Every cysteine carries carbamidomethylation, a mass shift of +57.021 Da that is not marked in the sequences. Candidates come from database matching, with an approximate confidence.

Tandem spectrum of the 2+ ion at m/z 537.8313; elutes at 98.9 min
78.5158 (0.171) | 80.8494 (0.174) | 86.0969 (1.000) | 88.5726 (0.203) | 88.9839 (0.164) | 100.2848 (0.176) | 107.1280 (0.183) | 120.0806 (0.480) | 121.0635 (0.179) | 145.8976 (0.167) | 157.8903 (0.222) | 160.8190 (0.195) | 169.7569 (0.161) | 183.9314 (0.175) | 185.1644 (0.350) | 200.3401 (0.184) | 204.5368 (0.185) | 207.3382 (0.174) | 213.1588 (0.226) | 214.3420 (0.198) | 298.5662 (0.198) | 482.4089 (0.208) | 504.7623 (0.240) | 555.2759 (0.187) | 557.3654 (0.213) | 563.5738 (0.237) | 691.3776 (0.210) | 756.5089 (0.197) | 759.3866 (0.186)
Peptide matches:
#1 VIAFSPLLSK (60%)
#2 none of these (40%)
Assigned peaks:
ion	m/z
imm(L/I)	86.0969
imm(F)	120.0806
a2	185.1644
b2	213.1588
y5	557.3654

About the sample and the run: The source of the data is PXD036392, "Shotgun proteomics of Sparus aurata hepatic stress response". Material from Sparus aurata was analysed. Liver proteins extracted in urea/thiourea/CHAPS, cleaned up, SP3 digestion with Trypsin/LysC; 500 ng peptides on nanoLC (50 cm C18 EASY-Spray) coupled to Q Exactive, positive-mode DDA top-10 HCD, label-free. Sample details: material: liver; trial: hypoxia; time: 48 h. Proteins were cut into peptides with trypsin. Source instrument: Q Exactive.